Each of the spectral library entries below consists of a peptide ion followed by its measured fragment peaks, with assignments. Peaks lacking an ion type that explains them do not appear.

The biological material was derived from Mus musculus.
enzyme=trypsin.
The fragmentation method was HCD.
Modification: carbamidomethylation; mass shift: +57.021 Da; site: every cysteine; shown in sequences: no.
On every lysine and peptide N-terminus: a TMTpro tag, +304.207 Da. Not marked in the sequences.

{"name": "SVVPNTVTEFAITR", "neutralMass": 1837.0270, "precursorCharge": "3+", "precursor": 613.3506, "masses": [175.12, 295.14, 305.21, 313.15, 389.25, 392.25, 460.29, 491.32, 562.39, 590.38, 607.36, 615.83, 736.40, 801.49, 837.45, 884.52, 902.53, 936.52, 1037.56, 1151.61, 1248.66], "heights": [86, 198, 90, 134, 56, 79, 95, 349, 72, 999, 204, 60, 185, 273, 856, 87, 61, 178, 125, 82, 57], "annotation": ["y1", "PNT-H2O internal", "intact tag", "PNT internal", "y3", "b1", "y4", "b2", "a3", "b3", "y5", "y11-H2O++", "y6", "b5", "y7", "b6-H2O", "b6", "y8", "y9", "y10", "y11"]}
Est. probability: 99%

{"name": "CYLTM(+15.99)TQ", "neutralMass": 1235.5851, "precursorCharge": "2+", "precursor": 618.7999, "masses": [136.08, 147.08, 230.11, 231.08, 231.10, 248.12, 249.09, 305.21, 350.14, 377.15, 465.25, 478.20, 600.31, 628.31, 713.40, 741.39, 814.45, 824.43, 842.44, 925.48, 971.47, 989.48, 1090.52], "heights": [130, 438, 170, 76, 82, 537, 182, 112, 67, 174, 372, 69, 131, 709, 209, 999, 68, 399, 758, 129, 91, 221, 78], "annotation": ["immonium Y", "y1", "y2-H2O", "TM(+15.99)-H2O internal", "y2-NH3", "y2", "TM(+15.99) internal", "intact tag", "TM(+15.99)T internal", "y3-H2O", "b1", "y4-H2O", "a2", "b2", "a3", "b3", "a4", "b4-H2O", "b4", "b5-CH4SO", "b5-H2O", "b5", "b6"]}
Est. probability: 99%

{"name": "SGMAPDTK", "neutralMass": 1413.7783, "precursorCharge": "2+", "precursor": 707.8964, "masses": [305.21, 364.25, 392.25, 449.27, 451.32, 552.32, 552.37, 580.31, 623.35, 651.35, 667.40, 698.89, 764.45, 835.49, 863.42, 964.47, 1023.54], "heights": [210, 43, 192, 150, 259, 119, 716, 431, 103, 804, 45, 136, 999, 317, 575, 73, 183], "annotation": ["intact tag", "a1", "b1", "b2", "y1", "a3", "y2", "b3", "a4", "b4", "y3", "precursor-H2O++", "y4", "y5", "b6", "b7", "y7"]}
Est. probability: 99%